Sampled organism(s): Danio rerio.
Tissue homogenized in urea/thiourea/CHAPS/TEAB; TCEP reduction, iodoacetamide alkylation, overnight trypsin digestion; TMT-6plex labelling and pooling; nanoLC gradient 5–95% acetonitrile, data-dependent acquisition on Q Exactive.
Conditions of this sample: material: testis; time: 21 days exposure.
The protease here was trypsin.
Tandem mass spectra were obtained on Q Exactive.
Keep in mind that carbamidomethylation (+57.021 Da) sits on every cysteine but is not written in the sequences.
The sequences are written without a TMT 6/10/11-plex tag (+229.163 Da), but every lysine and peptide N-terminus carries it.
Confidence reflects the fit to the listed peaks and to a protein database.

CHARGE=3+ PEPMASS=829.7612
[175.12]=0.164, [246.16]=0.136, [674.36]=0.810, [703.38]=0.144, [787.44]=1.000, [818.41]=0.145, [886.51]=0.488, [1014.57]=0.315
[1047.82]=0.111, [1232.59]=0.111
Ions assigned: y1 = 175.12 | y2 = 246.16 | b4 = 674.36 | y6 = 703.38 | b5 = 787.44 | y7 = 818.41 | b6 = 886.51 | b7 = 1014.57
Proposed peptides: {"LESDLVQIQGEVEDTVQEAR": "90%"}
Molecular formula: C102[13C]4H176N27[15N]O40
Error: -3.4 ppm
Bonds covered: 8 of 19
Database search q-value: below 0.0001
Source protein: Myosin heavy chain 4 (myhc4, A2BGX6)
Location: 1732-1751
Organism: Danio rerio
Residues the ladder does not order: L1-D4, I8-E13, T15-E18